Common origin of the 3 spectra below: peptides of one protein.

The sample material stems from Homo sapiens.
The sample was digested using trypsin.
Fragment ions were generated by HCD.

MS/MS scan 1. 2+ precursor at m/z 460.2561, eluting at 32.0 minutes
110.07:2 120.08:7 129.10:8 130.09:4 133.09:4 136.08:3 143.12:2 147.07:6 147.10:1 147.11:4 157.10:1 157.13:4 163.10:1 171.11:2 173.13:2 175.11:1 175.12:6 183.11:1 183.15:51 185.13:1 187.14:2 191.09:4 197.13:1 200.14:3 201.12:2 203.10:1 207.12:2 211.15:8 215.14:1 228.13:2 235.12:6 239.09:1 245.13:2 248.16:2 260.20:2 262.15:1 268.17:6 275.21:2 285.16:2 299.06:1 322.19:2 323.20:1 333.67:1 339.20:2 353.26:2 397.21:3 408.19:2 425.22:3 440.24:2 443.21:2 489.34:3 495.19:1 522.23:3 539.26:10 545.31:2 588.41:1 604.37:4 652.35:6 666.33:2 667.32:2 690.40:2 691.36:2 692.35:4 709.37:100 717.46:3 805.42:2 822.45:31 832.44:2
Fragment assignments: immonium Y (136.08), internal-IG-CO (143.12), internal-IG (171.11), y1 (175.12), a2 (183.15), internal-LN-CO (200.14), b2 (211.15), internal-LN (228.13), y2-NH3 (245.13), y2 (262.15), b3 (268.17), internal-GLN (285.16), y3-NH3 (408.19), y3 (425.22), y4-NH3 (522.23), y4 (539.26), y5 (652.35), y6-H2O (691.36), y6 (709.37), y7-NH3 (805.42), y7 (822.45)
Interpretation: PIGLNYSR
Probability: 0.99

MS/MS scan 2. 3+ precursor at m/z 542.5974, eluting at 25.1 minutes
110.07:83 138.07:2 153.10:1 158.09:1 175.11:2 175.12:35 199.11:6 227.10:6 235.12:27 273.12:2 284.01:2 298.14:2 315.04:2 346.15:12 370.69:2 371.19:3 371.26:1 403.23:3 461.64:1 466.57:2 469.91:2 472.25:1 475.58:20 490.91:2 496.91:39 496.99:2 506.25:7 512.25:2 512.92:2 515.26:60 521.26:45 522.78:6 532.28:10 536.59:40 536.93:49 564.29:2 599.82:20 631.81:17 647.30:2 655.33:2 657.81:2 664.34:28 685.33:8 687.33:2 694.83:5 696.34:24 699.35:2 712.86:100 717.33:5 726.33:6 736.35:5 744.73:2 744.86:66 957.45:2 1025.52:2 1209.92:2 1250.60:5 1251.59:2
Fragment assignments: immonium H (110.07), y1-NH3 (158.09), y1 (175.12), internal-PE-CO (199.11), internal-PE (227.10), b2 (235.12), y2-NH3 (273.12), internal-PEA (298.14), b3-H2O (346.15), y3 (403.23), y13+++ (496.91), precursor-CH4SO+++ (521.26), y9++ (522.78), y4 (532.28), precursor-H2O+++ (536.59), precursor-NH3+++ (536.93), y11-CH4SO++ (599.82), y11++ (631.81), y5 (647.30), y12-CH4SO++ (664.34), y12-H2O++ (687.33), y12++ (696.34), y13-CH4SO++ (712.86), b13-H2O++ (717.33), b13++ (726.33), y13-NH3++ (736.35), y13++ (744.86)
Interpretation: HPEAM[Oxidation]AAVRDEIDR
Probability: 0.99

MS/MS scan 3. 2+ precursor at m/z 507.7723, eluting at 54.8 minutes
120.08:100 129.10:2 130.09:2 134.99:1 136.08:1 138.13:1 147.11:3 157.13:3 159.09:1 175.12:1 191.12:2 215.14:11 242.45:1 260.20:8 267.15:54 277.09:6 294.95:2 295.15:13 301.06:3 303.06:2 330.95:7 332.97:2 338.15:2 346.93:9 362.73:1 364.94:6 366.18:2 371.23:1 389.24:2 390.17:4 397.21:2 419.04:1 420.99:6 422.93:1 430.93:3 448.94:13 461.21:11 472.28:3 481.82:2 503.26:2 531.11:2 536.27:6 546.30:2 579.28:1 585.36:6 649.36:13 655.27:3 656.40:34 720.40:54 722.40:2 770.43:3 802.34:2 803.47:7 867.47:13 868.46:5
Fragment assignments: immonium F (120.08), y1-H2O (129.10), y1-NH3 (130.09), y1 (147.11), y2 (260.20), a2 (267.15), internal-M[Oxidation]E (277.09), b2 (295.15), b3 (366.18), y3-H2O (371.23), y3 (389.24), internal-LM[Oxidation]E (390.17), internal-ALM[Oxidation]E (461.21), y4-CH4SO (472.28), y4 (536.27), y5-CH4SO (585.36), y5 (649.36), y6-CH4SO (656.40), y6 (720.40), y7-CH4SO (803.47), y7 (867.47)
Interpretation: FFALM[Oxidation]EIK
Probability: 0.99

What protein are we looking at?
Cytochrome P450 7B1 (CYP7B1, O75881).

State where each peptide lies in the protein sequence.
HPEAMAAVRDEIDR (311-324), FFALMEIK (453-460), PIGLNYSR (479-486).

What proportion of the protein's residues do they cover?
6%, that is 30 of 506 residues.